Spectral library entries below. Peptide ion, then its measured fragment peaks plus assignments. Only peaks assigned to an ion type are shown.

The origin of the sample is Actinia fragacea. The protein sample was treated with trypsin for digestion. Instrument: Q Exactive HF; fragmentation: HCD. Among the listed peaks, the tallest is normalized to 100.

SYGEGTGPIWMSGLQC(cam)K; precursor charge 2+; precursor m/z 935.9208
129.102 | 10.55% = y1-H2O; 136.075 | 15.86% = imm Y; 147.112 | 12.96% = y1; 187.070 | 13.61% = int(GE);
223.107 | 67.33% = a2; 251.101 | 33.11% = b2; 290.113 | 9.67% = b3-H2O; 307.142 | 37.82% = y2;
308.122 | 25.95% = b3; 417.189 | 9.97% = y3-H2O; 418.172 | 15.99% = y3-NH3; 435.199 | 12.46% = y3;
548.283 | 15.17% = y4; 577.221 | 14.70% = b6-H2O; 605.303 | 26.71% = y5; 634.244 | 15.48% = b7-H2O;
692.336 | 83.40% = y6; 823.375 | 78.42% = y7; 1009.454 | 100.00% = y8; 1122.532 | 8.84% = y9;
1123.530 | 9.45% = y9 isotope; 1219.590 | 52.64% = y10; 1276.611 | 69.48% = y11; 1377.653 | 18.54% = y12;
1434.676 | 43.41% = y13; 1620.739 | 8.78% = y15; 1621.733 | 12.94% = y15 isotope
Assignment confidence: near certain, 99%

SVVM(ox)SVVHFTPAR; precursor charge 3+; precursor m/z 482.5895
110.071 | 36.60% = imm H; 120.080 | 28.66% = imm F; 159.112 | 100.00% = a2; 175.118 | 29.79% = y1;
187.107 | 28.34% = b2; 364.695 | 19.25% = y6++; 444.255 | 13.73% = y4; 507.278 | 14.17% = y9++;
580.793 | 20.15% = y10++; 591.321 | 22.89% = y5; 728.379 | 34.38% = y6; 827.447 | 17.74% = y7
Assignment confidence: near certain, 99%

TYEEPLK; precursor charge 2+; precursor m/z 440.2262
102.055 | 17.70% = imm E; 129.102 | 65.35% = y1-H2O; 130.086 | 28.64% = y1-NH3; 136.075 | 65.21% = imm Y;
147.112 | 69.62% = y1; 237.122 | 100.00% = a2; 265.117 | 18.70% = b2; 357.248 | 53.33% = y3;
597.322 | 17.76% = y5-H2O; 615.332 | 34.00% = y5; 778.391 | 13.69% = y6
Assignment confidence: very likely, 95%

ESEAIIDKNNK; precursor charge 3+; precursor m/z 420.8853
102.055 | 94.82% = a1; 129.102 | 73.73% = y1-H2O; 130.086 | 15.43% = y1-NH3; 147.112 | 22.56% = y1;
157.133 | 56.74% = int(AI-CO); 185.128 | 19.76% = int(AI); 189.086 | 24.28% = a2; 199.071 | 46.75% = b2-H2O;
201.086 | 26.68% = int(EA); 217.081 | 20.42% = b2; 244.128 | 13.17% = y2-NH3; 288.118 | 18.85% = int(SEA);
309.662 | 15.50% = y5++; 328.113 | 26.34% = b3-H2O; 358.170 | 10.80% = y3-NH3; 366.204 | 63.57% = y6++;
375.197 | 26.54% = y3; 422.746 | 32.25% = y7++; 458.264 | 35.79% = y8++; 503.291 | 41.65% = y4;
513.780 | 58.54% = y9-H2O++; 601.293 | 19.74% = y5-NH3; 618.318 | 100.00% = y5; 714.373 | 13.93% = y6-NH3;
731.401 | 81.45% = y6; 844.482 | 11.85% = y7
Assignment confidence: near certain, 99%